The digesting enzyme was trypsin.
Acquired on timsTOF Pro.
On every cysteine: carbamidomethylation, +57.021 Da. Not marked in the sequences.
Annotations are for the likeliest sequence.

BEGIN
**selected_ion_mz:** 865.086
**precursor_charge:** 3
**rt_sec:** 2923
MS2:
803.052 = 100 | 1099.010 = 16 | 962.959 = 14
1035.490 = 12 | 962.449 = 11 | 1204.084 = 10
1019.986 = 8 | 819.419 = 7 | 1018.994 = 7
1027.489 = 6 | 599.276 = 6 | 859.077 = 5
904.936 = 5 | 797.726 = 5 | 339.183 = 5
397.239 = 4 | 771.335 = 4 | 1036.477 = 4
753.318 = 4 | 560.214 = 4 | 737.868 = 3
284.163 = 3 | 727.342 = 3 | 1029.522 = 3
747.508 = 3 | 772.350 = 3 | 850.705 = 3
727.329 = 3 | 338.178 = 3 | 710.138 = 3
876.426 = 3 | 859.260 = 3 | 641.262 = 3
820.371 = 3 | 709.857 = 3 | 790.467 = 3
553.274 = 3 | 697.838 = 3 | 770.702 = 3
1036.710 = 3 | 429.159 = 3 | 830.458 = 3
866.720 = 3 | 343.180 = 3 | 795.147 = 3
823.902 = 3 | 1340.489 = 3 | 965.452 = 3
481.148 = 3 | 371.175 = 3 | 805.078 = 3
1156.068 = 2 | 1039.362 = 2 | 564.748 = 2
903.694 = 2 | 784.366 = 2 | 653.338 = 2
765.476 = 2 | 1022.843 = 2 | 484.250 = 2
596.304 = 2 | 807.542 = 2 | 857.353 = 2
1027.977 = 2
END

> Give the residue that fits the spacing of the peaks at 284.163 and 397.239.
Gap: 113.076 | Match: leucine or isoleucine (L/I) | Residue mass: 113.084

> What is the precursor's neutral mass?
2592.236 Da. Working: subtract the proton mass 1.00728 from the m/z, then multiply by 3.

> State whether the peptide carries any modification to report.
No, nothing to report.

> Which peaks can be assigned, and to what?
284.163 -> b3 | 338.178 -> y2 | 397.239 -> b4 | 484.250 -> int PLCI | 564.748 -> y9(2+) | 599.276 -> int PLCID | 641.262 -> y5 | 770.702 -> y20(3+) | 803.052 -> y21(3+) | 819.419 -> y14(2+) | 859.077 -> parent-18(3+) | 876.426 -> y15(2+) | 904.936 -> y16(2+) | 962.449 -> y17(2+) | 962.959 -> y17(2+) 13C | 1018.994 -> y18(2+) | 1035.490 -> b10-18 | 1036.477 -> b10-17 | 1099.010 -> y19(2+) | 1204.084 -> y21(2+)

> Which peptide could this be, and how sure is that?
1) SVPLCIDGNPVLLSHHNVMGDYR	confident, 99%